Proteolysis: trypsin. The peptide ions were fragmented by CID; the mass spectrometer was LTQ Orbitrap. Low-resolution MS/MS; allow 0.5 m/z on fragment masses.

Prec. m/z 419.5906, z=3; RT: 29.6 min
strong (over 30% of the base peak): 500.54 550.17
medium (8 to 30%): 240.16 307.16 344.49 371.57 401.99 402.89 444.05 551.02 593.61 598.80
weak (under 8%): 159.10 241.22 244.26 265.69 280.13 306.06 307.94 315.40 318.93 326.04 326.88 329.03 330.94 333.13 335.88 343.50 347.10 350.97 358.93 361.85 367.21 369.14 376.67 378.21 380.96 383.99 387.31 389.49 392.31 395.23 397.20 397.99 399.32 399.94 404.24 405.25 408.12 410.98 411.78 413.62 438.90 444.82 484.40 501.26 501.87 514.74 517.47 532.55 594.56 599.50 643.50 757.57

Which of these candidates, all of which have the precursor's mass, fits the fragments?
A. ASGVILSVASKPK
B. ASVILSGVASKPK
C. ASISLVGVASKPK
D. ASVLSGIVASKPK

B. Counting the matched b and y ions gives 7 for A, 12 for B, 8 for C and 10 for D.

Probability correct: 0.99
Annotation:
| m/z | ion |
|---|---|
| 159.10 | b2 |
| 240.16 | b3-H2O |
| 244.26 | y2 |
| 387.31 | y8²⁺ |
| 444.05 | y9²⁺ |
| 484.40 | b5 |
| 500.54 | y10²⁺ |
| 550.17 | y11²⁺ |
| 593.61 | y12²⁺ |